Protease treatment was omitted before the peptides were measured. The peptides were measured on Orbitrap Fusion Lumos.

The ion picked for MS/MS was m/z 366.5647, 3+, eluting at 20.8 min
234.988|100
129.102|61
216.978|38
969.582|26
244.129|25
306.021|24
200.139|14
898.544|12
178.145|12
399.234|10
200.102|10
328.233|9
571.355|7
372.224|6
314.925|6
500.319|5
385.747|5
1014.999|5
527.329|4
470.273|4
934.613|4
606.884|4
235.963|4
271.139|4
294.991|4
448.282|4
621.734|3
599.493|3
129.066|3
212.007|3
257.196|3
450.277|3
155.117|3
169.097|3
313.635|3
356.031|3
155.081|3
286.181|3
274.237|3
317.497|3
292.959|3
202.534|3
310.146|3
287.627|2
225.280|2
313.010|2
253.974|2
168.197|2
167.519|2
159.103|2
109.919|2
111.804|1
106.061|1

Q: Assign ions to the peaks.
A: 244.129 y3 +PAG; 372.224 y4 +K; 500.319 y5 +K; 571.355 y6 +A; 286.181 y6 2+; 385.747 y8 2+ +AK; 898.544 y10 +GA; 969.582 y11 +A; 200.139 b2 +KA; 399.234 b5 +GAA; 527.329 b6 +K; 129.066 y2-H2O; 200.102 internal AGA; 271.139 internal AGAA; 328.233 internal KAK

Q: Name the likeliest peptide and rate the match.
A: KAGAAKAKKPAG, probability 0.99

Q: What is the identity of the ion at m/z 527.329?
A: m/z 527.329 is identified as b6, representing the first 6 residues (KAGAAK), charge 1+.

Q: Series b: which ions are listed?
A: b2, b5 and b6.

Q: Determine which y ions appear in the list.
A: y3, y4, y5, y6, y8, y10 and y11.

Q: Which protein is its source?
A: Histone H1.4 (H1-4, P10412), residues 122 to 133 (other genes whose proteins hold it: 1).